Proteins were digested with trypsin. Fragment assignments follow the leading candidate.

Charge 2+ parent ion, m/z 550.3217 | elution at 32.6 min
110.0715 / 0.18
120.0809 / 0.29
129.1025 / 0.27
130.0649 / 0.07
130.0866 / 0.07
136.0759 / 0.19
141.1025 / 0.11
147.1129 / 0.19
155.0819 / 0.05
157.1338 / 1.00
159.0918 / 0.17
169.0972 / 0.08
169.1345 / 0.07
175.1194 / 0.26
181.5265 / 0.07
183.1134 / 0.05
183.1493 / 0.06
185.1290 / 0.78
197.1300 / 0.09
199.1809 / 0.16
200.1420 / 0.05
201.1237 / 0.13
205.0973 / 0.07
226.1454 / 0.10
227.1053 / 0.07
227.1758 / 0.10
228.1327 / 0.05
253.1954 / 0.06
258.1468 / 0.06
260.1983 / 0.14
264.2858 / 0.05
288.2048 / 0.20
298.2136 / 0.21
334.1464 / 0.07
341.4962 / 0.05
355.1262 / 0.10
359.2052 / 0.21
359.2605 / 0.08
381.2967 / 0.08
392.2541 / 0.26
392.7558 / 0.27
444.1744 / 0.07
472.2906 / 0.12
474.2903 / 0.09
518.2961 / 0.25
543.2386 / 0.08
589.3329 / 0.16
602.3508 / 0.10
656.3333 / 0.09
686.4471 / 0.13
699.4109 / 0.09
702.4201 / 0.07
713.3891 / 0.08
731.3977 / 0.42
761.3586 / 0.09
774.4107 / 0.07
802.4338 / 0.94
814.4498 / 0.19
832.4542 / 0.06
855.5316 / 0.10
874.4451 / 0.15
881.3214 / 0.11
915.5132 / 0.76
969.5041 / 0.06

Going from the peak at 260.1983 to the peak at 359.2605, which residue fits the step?
The gap equals 99.0622 and corresponds to valine (V), which has a residue mass of 99.0684.

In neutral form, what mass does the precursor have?
Subtract 1.00728 from the m/z and multiply the result by 2: 1098.629 Da.

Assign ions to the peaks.
129.1025 y1-H2O
130.0866 y1-NH3
147.1129 y1
157.1338 a2
185.1290 b2
199.1809 int LL-CO
227.1758 int LL
260.1983 y2
298.2136 b3
359.2605 y3
444.1744 int AEQD
474.2903 y4
602.3508 y5
713.3891 y6-H2O
731.3977 y6
802.4338 y7
915.5132 y8

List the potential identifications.
ALLAEQDVLK
Probability: 99%